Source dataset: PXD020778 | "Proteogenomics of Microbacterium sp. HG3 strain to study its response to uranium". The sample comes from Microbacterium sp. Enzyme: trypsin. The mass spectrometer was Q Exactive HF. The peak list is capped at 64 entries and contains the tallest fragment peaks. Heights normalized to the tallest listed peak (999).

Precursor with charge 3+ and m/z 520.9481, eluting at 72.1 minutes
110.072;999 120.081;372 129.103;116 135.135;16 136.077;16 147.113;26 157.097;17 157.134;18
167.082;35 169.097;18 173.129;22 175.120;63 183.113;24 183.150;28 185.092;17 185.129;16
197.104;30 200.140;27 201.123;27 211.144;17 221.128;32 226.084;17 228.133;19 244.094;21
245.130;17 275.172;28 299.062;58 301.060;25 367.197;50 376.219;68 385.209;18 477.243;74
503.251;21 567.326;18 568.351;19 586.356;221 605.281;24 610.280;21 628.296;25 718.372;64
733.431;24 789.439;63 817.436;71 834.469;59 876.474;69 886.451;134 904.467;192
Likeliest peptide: QDPSVTVTFPLTGAK - near certain, 99%
PTMs: none | Molecular formula: C70H113N17O23 | Backbone bonds with an ion: 9 of 14 | Observed mass: 1559.822 Da | Stretches of unproven order: Q1-D2, P3-S4, V5-T6, P10-L11, G13-A14
Explained peaks: 120.081 is imm F | 129.103 is y1-H2O | 147.113 is y1 | 200.140 is y2-H2O | 201.123 is y2-NH3 | 226.084 is b2-H2O | 244.094 is b2 | 275.172 is y3 | 376.219 is y4 | 385.209 is int PSVT | 567.326 is y11(2+) | 568.351 is y6-H2O | 586.356 is y6 | 610.280 is b6-H2O | 628.296 is b6 | 733.431 is y7 | 817.436 is y8-NH3 | 834.469 is y8